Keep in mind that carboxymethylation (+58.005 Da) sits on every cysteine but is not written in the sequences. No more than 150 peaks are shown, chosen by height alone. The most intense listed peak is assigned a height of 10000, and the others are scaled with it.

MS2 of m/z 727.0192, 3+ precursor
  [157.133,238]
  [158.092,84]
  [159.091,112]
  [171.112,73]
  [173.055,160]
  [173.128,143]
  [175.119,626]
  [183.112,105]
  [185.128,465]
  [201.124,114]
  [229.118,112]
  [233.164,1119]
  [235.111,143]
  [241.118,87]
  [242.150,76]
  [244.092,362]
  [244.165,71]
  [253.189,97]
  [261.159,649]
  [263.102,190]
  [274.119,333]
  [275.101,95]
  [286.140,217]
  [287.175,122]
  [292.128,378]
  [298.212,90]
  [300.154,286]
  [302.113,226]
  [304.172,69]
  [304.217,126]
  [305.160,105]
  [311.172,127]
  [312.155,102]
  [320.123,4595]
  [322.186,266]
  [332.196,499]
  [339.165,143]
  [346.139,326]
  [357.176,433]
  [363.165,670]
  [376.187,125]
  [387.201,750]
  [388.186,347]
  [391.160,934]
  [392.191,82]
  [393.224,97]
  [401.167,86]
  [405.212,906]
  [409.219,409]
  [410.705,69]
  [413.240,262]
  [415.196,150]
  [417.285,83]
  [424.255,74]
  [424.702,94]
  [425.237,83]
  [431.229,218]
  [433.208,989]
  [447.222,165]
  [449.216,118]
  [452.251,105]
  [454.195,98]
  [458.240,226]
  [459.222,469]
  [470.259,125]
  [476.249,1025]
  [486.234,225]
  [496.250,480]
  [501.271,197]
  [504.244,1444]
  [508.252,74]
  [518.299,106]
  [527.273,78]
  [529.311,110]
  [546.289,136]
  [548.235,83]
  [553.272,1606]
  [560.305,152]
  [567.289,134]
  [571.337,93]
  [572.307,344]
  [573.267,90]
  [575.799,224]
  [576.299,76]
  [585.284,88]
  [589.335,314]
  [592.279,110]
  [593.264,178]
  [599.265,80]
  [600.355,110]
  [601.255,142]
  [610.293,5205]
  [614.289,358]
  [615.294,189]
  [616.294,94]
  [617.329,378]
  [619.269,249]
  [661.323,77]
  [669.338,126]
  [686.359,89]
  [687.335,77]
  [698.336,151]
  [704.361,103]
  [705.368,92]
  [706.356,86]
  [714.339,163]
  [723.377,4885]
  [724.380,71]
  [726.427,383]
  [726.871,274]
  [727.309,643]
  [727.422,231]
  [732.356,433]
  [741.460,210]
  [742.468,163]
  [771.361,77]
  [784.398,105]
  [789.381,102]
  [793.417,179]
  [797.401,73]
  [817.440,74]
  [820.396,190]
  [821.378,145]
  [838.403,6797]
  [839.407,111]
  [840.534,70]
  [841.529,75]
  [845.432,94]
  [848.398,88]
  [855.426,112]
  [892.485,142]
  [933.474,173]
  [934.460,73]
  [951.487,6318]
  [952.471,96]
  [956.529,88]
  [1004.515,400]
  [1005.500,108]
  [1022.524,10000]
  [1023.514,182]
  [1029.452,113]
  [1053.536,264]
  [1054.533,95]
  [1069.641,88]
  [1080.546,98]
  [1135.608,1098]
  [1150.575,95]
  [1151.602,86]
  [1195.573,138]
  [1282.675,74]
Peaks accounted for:
y1 +R: 175.119
y3 +FA: 393.224
y4 +D: 508.252
y5^2 +I: 311.172
y6 +Y: 784.398
y9 +PTA: 1053.536
y9^2: 527.273
y10^2 +P: 575.799
b6: 599.265
b7 +V: 698.336
b8 +V: 797.401
b10 +CA: 1029.452
y1-17: 158.092
y7-17: 838.403
y10-17^2: 567.289
y13-18^2: 732.356
y10^2 iso1: 576.299
y7-17 iso1: 839.407
y9 iso1: 1054.533
Best hit: VPGDTEVVCAPPTAYIDFAR - 90%
Modifications: only the fixed ones | Monoisotopic mass: 2178.0303 Da | Error: +2.5 ppm | Share of listed intensity explained: 14% | Cleavages seen: 10 of 19 | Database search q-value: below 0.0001 | Protein's organism: Callithrix jacchus | Measured neutral mass: 2178.036 Da

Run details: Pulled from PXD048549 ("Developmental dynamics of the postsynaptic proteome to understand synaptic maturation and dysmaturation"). Species in the dataset: Callithrix jacchus and Mus musculus. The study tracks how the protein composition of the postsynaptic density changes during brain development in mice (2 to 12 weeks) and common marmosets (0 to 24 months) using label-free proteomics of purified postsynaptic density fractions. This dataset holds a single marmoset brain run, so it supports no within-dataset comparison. The sample: health: normal; time: adult; extract: postsynaptic density fraction. Enzymatic digestion was performed using trypsin. Fragment spectra were generated by HCD and measured on Q Exactive HF-X.